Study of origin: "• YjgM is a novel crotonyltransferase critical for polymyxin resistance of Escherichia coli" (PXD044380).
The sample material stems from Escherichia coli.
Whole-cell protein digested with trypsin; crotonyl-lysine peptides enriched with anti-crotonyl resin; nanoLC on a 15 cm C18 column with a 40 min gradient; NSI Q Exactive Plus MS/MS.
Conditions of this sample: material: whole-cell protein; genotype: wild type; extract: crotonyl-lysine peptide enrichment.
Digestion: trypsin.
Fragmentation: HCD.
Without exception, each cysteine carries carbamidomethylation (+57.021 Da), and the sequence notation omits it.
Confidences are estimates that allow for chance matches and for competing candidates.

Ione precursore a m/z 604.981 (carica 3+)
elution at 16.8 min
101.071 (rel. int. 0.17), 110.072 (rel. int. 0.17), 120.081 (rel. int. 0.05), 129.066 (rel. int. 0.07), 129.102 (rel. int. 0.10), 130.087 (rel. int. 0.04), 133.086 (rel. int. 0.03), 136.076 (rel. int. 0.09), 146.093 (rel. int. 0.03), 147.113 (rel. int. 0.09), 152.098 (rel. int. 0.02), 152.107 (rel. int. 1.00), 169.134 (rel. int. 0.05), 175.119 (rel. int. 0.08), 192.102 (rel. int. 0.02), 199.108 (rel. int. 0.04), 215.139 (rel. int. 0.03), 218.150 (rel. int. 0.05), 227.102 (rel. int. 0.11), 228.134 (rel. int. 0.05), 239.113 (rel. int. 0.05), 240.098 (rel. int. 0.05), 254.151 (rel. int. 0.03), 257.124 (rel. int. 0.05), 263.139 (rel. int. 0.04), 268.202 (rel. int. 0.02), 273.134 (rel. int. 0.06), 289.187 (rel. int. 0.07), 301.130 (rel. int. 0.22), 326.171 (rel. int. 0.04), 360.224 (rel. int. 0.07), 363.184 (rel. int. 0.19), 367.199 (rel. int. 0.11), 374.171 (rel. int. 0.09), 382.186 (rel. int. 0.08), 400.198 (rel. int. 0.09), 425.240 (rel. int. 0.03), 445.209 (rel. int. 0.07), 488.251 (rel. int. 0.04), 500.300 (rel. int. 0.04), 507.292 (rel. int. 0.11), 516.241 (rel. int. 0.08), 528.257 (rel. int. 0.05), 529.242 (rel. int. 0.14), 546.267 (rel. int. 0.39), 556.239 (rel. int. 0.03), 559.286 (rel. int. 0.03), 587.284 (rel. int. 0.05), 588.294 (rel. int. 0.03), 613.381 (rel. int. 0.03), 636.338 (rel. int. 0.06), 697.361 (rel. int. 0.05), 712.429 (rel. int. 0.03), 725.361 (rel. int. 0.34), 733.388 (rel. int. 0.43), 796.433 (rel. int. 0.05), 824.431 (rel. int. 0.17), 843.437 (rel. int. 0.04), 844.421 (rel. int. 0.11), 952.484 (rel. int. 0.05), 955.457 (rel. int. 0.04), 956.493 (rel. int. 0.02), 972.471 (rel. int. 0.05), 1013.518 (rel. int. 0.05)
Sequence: HYVEK[Crotonyl]VQQPEFAAAK (0.99)
Modified residues: crotonylation on K5; Theoretical neutral mass: 1811.9206 Da; Matched intensity: 61%; Cleavages seen: 13 of 14; From protein: Isocitrate lyase (aceA, P0A9G6); Taxon: Escherichia coli; Order not fixed by the main ion series: H1-Y2
Fragment annotation: 101.071 [Q immonium] | 110.072 [H immonium] | 120.081 [F immonium] | 129.102 [y(1)-H2O] | 130.087 [y(1)-NH3] | 136.076 [Y immonium] | 147.113 [y(1)] | 199.108 [int. PE-CO] | 218.150 [y(2)] | 227.102 [int. PE] | 228.134 [int. VQ] | 254.151 [y(5)^2] | 257.124 [int. QQ] | 263.139 [int. YV] | 273.134 [a(2)] | 289.187 [y(3)] | 301.130 [b(2)] | 326.171 [int. EK[Crotonyl]] | 360.224 [y(4)] | 363.184 [b(5)^2] | 367.199 [y(7)^2] | 374.171 [int. PEF] | 382.186 [b(3)-H2O] | 400.198 [b(3)] | 425.240 [int. VEK[Crotonyl]] | 445.209 [int. PEFA] | 507.292 [y(5)] | 529.242 [b(4)] | 587.284 [int. PEFAAA] | 636.338 [y(6)] | 725.361 [b(5)] | 733.388 [y(7)] | 796.433 [a(6)] | 824.431 [b(6)] | 843.437 [y(8)-H2O] | 844.421 [y(8)-NH3] | 952.484 [b(7)] | 972.471 [y(9)-NH3]